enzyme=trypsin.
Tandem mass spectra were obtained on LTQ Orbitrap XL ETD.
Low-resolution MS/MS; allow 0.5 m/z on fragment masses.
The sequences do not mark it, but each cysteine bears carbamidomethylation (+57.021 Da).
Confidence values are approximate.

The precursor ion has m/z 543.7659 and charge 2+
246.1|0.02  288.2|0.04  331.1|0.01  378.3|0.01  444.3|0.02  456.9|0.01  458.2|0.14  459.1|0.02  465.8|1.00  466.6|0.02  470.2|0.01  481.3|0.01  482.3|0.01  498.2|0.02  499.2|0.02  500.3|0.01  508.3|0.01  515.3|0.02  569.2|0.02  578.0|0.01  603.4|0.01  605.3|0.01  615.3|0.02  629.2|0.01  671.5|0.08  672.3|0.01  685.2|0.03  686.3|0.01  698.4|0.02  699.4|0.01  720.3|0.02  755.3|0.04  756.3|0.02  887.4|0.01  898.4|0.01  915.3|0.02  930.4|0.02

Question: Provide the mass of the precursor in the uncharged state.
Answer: Subtract 1.00728 from the m/z and multiply the result by 2: 1085.517 Da.

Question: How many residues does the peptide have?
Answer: Residues: 10.

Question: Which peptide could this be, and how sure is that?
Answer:
1. GVPLDM(ox)PDAR, probability 99%

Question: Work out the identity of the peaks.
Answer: 246.1 y2 | 458.2 y4 | 465.8 y8^2 | 698.4 a7 | 459.1 y4 13C

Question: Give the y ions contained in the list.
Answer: y2, y4 and y8.

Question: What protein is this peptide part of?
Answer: Cytoskeleton-associated protein CAP5.5 (TCDM_05540, V5DES7), residues 567 to 576.

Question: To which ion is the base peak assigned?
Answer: It is y8^2 at m/z 465.8: the last 8 residues (PLDMPDAR), charge 2+.